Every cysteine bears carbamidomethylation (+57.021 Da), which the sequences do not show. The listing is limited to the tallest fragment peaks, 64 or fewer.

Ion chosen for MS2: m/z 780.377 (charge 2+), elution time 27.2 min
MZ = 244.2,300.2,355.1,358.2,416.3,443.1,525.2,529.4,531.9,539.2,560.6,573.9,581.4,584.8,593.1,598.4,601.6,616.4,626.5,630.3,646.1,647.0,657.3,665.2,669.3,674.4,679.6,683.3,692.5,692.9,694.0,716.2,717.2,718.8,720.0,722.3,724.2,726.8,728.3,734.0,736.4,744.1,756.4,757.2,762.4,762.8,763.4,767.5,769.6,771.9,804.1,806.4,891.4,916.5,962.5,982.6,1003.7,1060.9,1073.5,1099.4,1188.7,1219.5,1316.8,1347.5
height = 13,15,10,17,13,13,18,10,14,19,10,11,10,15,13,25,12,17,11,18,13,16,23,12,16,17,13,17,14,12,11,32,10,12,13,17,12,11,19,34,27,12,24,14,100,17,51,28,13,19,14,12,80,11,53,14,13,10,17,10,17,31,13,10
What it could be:
- VLQEQASSSEEQPK (confidence 99%)
Intensity explained: 27%
Observed mass: 1558.739 Da
Marked peaks:
244.2,y2
630.3,y5
891.4,y8
962.5,y9
1219.5,y11
1347.5,y12
674.4,y12 2+
598.4,b5
669.3,b6
756.4,b7
1188.7,b11
1073.5,y10-NH3
581.4,b5-NH3

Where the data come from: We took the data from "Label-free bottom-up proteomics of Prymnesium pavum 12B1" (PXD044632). The sample material stems from Prymnesium parvum. Lyophilized cells lysed in urea/SDS buffer, sonicated, reduced (DTT), alkylated (IAA), trypsin digested; nanoLC C18 (150 mm) 183-min gradient, Orbitrap Fusion positive mode, data-dependent HCD with ion-trap MS2. The proteins had been digested by trypsin. Note that the data were acquired on Orbitrap Fusion with CID fragmentation. Fragment m/z values are accurate only to about 0.5.